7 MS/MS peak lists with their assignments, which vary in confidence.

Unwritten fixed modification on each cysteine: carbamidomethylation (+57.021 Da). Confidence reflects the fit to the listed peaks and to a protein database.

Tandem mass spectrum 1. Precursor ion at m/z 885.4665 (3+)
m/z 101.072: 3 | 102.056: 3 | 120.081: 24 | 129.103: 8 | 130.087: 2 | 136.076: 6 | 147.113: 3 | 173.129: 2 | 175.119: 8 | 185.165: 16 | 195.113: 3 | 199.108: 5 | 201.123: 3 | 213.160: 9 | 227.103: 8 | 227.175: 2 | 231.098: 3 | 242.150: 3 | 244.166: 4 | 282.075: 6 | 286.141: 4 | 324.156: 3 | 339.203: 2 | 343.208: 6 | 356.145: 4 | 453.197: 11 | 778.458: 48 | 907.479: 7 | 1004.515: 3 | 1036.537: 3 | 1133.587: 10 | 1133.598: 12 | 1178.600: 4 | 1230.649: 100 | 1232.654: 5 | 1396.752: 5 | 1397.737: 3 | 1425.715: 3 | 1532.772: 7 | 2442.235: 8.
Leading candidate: LVAGSTDQLLSAFVPPEEPPLQPAR plus a sodium ion in place of a proton (+21.982 Da), site not determined (prob. 40%)
Marked peaks:
m/z 101.072: 3 immonium Q | 102.056: 3 immonium E | 120.081: 24 immonium F | 129.103: 8 unknown | 130.087: 2 unknown | 136.076: 6 unknown | 147.113: 3 unknown | 173.129: 2 LS-CO internal | 175.119: 8 y1 | 185.165: 16 a2 | 195.113: 3 PP internal | 199.108: 5 PE-CO internal | 201.123: 3 LS internal | 213.160: 9 b2 | 227.103: 8 PE internal | 227.175: 2 LL internal | 231.098: 3 unknown | 242.150: 3 QL internal | 244.166: 4 unknown | 282.075: 6 unknown | 286.141: 4 unknown | 324.156: 3 PPE internal | 339.203: 2 PLQ internal | 343.208: 6 y3 | 356.145: 4 PEE internal | 453.197: 11 PPEE internal | 778.458: 48 y7 | 907.479: 7 unknown | 1004.515: 3 unknown | 1036.537: 3 y9 | 1133.587: 10 unknown | 1133.598: 12 y10 | 1178.600: 4 b12 | 1230.649: 100 y11 | 1232.654: 5 unknown | 1396.752: 5 unknown | 1397.737: 3 unknown | 1425.715: 3 unknown | 1532.772: 7 unknown | 2442.235: 8 y23.

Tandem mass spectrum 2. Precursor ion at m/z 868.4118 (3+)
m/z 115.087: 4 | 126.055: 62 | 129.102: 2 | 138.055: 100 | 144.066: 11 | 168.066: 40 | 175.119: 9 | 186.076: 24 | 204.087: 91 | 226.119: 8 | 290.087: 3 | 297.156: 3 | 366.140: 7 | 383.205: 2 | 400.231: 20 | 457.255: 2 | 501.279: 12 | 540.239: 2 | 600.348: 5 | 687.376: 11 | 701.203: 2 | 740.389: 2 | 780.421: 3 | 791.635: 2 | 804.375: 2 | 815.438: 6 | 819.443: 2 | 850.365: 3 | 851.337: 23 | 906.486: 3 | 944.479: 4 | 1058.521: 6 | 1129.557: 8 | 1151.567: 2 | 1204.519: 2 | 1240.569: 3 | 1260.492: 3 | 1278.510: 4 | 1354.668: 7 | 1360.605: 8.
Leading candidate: SGTPPRQGSITS[+79.9663]PQANEQSVTPQR (prob. 45%) / SGT[+79.9663]PPRQGSITSPQANEQSVTPQR (prob. 20%) / S[+79.9663]GTPPRQGSITSPQANEQSVTPQR (prob. 15%) / SGTPPRQGS[+79.9663]ITSPQANEQSVTPQR (prob. 5%)
Positional isomers that this scan does not fully resolve.
Marked peaks, taking the likeliest candidate:
m/z 115.087: 4 unknown | 126.055: 62 unknown | 129.102: 2 unknown | 138.055: 100 unknown | 144.066: 11 unknown | 168.066: 40 unknown | 175.119: 9 y1 | 186.076: 24 unknown | 204.087: 91 unknown | 226.119: 8 unknown | 290.087: 3 unknown | 297.156: 3 unknown | 366.140: 7 unknown | 383.205: 2 y3-NH3 | 400.231: 20 y3 | 457.255: 2 unknown | 501.279: 12 y4 | 540.239: 2 unknown | 600.348: 5 y5 | 687.376: 11 y6 | 701.203: 2 unknown | 740.389: 2 unknown | 780.421: 3 unknown | 791.635: 2 unknown | 804.375: 2 unknown | 815.438: 6 y7 | 819.443: 2 unknown | 850.365: 3 unknown | 851.337: 23 unknown | 906.486: 3 unknown | 944.479: 4 y8 | 1058.521: 6 y9 | 1129.557: 8 y10 | 1151.567: 2 b12-H3PO4 | 1204.519: 2 unknown | 1240.569: 3 unknown | 1260.492: 3 unknown | 1278.510: 4 unknown | 1354.668: 7 y12 | 1360.605: 8 unknown.

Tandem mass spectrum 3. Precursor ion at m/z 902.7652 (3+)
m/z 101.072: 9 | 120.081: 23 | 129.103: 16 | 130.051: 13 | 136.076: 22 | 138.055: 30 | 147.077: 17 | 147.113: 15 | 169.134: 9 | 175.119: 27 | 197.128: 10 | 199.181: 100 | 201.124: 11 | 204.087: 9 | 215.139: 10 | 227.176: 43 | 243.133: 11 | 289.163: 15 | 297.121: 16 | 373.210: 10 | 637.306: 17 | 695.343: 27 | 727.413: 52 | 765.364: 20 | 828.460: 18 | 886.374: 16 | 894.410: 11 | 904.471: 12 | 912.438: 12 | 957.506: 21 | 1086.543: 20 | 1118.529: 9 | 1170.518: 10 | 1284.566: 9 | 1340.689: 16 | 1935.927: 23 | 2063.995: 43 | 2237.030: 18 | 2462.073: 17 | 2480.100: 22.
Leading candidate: IIEDGDGAGAGTTVNNLEETPVIENR, carrying a sodium ion in place of a proton (+21.982 Da) at an undetermined site (prob. 40%)
Marked peaks:
m/z 101.072: 9 unknown | 120.081: 23 unknown | 129.103: 16 unknown | 130.051: 13 unknown | 136.076: 22 unknown | 138.055: 30 unknown | 147.077: 17 unknown | 147.113: 15 unknown | 169.134: 9 PV-CO internal | 175.119: 27 y1 | 197.128: 10 PV internal | 199.181: 100 a2 | 201.124: 11 TV internal | 204.087: 9 unknown | 215.139: 10 IE-CO internal | 227.176: 43 b2 | 243.133: 11 IE internal | 289.163: 15 y2 | 297.121: 16 unknown | 373.210: 10 unknown | 637.306: 17 unknown | 695.343: 27 unknown | 727.413: 52 y6 | 765.364: 20 unknown | 828.460: 18 y7 | 886.374: 16 unknown | 894.410: 11 unknown | 904.471: 12 unknown | 912.438: 12 unknown | 957.506: 21 y8 | 1086.543: 20 unknown | 1118.529: 9 y22++ | 1170.518: 10 unknown | 1284.566: 9 unknown | 1340.689: 16 unknown | 1935.927: 23 y18 | 2063.995: 43 y20 | 2237.030: 18 unknown | 2462.073: 17 unknown | 2480.100: 22 y24.

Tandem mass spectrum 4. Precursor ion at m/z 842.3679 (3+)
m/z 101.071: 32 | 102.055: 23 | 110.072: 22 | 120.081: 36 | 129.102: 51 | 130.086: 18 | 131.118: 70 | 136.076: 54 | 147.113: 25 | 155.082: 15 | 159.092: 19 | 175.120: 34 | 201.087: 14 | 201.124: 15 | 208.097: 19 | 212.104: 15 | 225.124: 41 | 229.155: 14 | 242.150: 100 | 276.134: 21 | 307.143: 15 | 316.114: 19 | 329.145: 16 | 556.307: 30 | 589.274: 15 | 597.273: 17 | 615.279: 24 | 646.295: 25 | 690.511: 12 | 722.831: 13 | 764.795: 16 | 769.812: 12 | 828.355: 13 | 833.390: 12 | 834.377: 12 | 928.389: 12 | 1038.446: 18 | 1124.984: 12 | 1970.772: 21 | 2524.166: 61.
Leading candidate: LQEALDAEMLEDEAGGGGAGPGGACK + a sodium ion in place of a proton (+21.982 Da) (site open) (prob. 40%)
Marked peaks:
m/z 101.071: 32 immonium Q | 102.055: 23 immonium E | 110.072: 22 unknown | 120.081: 36 unknown | 129.102: 51 y1-H2O | 130.086: 18 y1-NH3 | 131.118: 70 unknown | 136.076: 54 unknown | 147.113: 25 y1 | 155.082: 15 unknown | 159.092: 19 unknown | 175.120: 34 unknown | 201.087: 14 unknown | 201.124: 15 unknown | 208.097: 19 unknown | 212.104: 15 GPG internal | 225.124: 41 b2-NH3 | 229.155: 14 unknown | 242.150: 100 b2 | 276.134: 21 unknown | 307.143: 15 y2 | 316.114: 19 DAE internal | 329.145: 16 QEA internal | 556.307: 30 unknown | 589.274: 15 y6 | 597.273: 17 unknown | 615.279: 24 unknown | 646.295: 25 y7 | 690.511: 12 unknown | 722.831: 13 unknown | 764.795: 16 unknown | 769.812: 12 unknown | 828.355: 13 y18++ | 833.390: 12 unknown | 834.377: 12 unknown | 928.389: 12 y20++ | 1038.446: 18 unknown | 1124.984: 12 unknown | 1970.772: 21 y21 | 2524.166: 61 unknown.

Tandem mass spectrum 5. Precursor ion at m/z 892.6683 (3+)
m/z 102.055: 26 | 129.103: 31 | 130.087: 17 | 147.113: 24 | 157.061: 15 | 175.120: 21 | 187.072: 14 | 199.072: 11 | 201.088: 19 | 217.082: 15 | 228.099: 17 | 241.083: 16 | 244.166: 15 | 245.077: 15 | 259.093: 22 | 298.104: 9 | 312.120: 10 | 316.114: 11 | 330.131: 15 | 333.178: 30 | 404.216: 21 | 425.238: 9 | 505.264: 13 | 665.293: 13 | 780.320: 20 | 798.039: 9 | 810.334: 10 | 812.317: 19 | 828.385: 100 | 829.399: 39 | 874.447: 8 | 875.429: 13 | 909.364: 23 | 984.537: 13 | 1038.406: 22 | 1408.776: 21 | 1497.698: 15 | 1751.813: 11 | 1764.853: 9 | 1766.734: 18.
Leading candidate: SSAEEGEAEEADESSEEEDCTAGEK with an M+1 precursor (prob. 90%)
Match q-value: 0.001 | Stretches of unproven order: S1-E16, G23-E24
Marked peaks:
m/z 102.055: 26 immonium E | 129.103: 31 y1-H2O | 130.087: 17 y1-NH3 | 147.113: 24 y1 | 157.061: 15 b2-H2O | 175.120: 21 unknown | 187.072: 14 unknown | 199.072: 11 unknown | 201.088: 19 unknown | 217.082: 15 unknown | 228.099: 17 b3-H2O | 241.083: 16 unknown | 244.166: 15 unknown | 245.077: 15 unknown | 259.093: 22 unknown | 298.104: 9 EEG-H2O internal | 312.120: 10 AEE-H2O internal | 316.114: 11 EEG internal | 330.131: 15 AEE internal | 333.178: 30 y3 | 404.216: 21 y4 | 425.238: 9 unknown | 505.264: 13 y5 | 665.293: 13 y6 | 780.320: 20 y7 | 798.039: 9 unknown | 810.334: 10 unknown | 812.317: 19 unknown | 828.385: 100 unknown | 829.399: 39 unknown | 874.447: 8 unknown | 875.429: 13 unknown | 909.364: 23 y8 | 984.537: 13 unknown | 1038.406: 22 y9 | 1408.776: 21 unknown | 1497.698: 15 unknown | 1751.813: 11 unknown | 1764.853: 9 unknown | 1766.734: 18 unknown.

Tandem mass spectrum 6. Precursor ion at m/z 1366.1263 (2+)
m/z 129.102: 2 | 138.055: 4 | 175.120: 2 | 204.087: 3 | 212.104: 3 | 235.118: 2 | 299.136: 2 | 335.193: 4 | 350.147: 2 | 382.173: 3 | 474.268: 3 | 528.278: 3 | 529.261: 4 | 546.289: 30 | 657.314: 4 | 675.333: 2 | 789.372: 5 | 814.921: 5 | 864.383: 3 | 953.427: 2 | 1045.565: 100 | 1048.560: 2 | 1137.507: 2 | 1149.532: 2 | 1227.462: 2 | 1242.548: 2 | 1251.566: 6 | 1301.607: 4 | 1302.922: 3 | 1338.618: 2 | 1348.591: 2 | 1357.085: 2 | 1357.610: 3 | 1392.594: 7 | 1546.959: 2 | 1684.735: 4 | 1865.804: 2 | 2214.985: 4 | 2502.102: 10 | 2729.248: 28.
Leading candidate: LDGQTPHDERQDSINAYNEPNSTK with an M+2 precursor (prob. 90%)
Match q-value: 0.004 | Stretches of unproven order: L1-T5, P6-D8, E9-R10, Q11-D12, S13-I14, N15-Y17, P20-N21, S22-K24
Marked peaks:
m/z 129.102: 2 y1-H2O | 138.055: 4 unknown | 175.120: 2 unknown | 204.087: 3 unknown | 212.104: 3 unknown | 235.118: 2 unknown | 299.136: 2 PNS internal | 335.193: 4 y3 | 350.147: 2 PHD internal | 382.173: 3 unknown | 474.268: 3 unknown | 528.278: 3 y5-H2O | 529.261: 4 y5-NH3 | 546.289: 30 y5 | 657.314: 4 y6-H2O | 675.333: 2 y6 | 789.372: 5 y7 | 814.921: 5 unknown | 864.383: 3 b8 | 953.427: 2 unknown | 1045.565: 100 unknown | 1048.560: 2 unknown | 1137.507: 2 y10 | 1149.532: 2 b10 | 1227.462: 2 unknown | 1242.548: 2 y22-NH3++ | 1251.566: 6 unknown | 1301.607: 4 unknown | 1302.922: 3 unknown | 1338.618: 2 unknown | 1348.591: 2 unknown | 1357.085: 2 unknown | 1357.610: 3 unknown | 1392.594: 7 b12 | 1546.959: 2 unknown | 1684.735: 4 unknown | 1865.804: 2 unknown | 2214.985: 4 y19 | 2502.102: 10 unknown | 2729.248: 28 p.

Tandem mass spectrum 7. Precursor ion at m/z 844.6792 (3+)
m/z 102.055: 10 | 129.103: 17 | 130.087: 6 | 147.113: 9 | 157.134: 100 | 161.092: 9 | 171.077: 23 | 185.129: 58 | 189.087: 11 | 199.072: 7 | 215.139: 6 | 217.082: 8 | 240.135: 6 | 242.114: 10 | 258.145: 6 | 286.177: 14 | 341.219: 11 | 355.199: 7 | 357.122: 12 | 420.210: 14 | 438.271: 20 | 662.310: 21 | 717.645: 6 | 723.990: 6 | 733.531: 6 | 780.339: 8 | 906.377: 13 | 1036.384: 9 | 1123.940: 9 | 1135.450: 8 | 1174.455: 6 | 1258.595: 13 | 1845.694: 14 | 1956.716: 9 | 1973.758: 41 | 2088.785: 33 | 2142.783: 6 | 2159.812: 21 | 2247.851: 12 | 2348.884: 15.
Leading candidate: ALTSADGASEEQSQNDEDNQGSEK plus a sodium ion in place of a proton (+21.982 Da), site not determined (prob. 40%)
Marked peaks:
m/z 102.055: 10 immonium E | 129.103: 17 y1-H2O | 130.087: 6 y1-NH3 | 147.113: 9 y1 | 157.134: 100 a2 | 161.092: 9 TS-CO internal | 171.077: 23 TS-H2O internal | 185.129: 58 b2 | 189.087: 11 TS internal | 199.072: 7 SE-H2O internal | 215.139: 6 LT internal | 217.082: 8 SE internal | 240.135: 6 unknown | 242.114: 10 unknown | 258.145: 6 y2-H2O | 286.177: 14 b3 | 341.219: 11 unknown | 355.199: 7 b4-H2O | 357.122: 12 unknown | 420.210: 14 y4 | 438.271: 20 unknown | 662.310: 21 y6 | 717.645: 6 unknown | 723.990: 6 unknown | 733.531: 6 unknown | 780.339: 8 unknown | 906.377: 13 y8 | 1036.384: 9 y19-NH3++ | 1123.940: 9 y21++ | 1135.450: 8 y10 | 1174.455: 6 y22++ | 1258.595: 13 unknown | 1845.694: 14 y16 | 1956.716: 9 y18-NH3 | 1973.758: 41 y18 | 2088.785: 33 y19 | 2142.783: 6 y20-NH3 | 2159.812: 21 y20 | 2247.851: 12 unknown | 2348.884: 15 unknown.

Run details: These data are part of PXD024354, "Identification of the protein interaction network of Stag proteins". In terms of species, the sample is from Homo sapiens. The study maps chromatin-bound STAG1 (SA1) interaction partners in HCT116 cells with and without acute auxin-induced RAD21 (cohesin) degradation. SA1 immunoprecipitations from untreated, auxin-treated, control siRNA and SA1 siRNA cells, plus IgG mock pulldowns, were compared by label-free quantification in three biological replicates. Protein digestion was performed with trypsin. Instrument for these spectra: Q Exactive. Processing: isotope clusters collapsed and converted to charge 1; other peaks left as measured.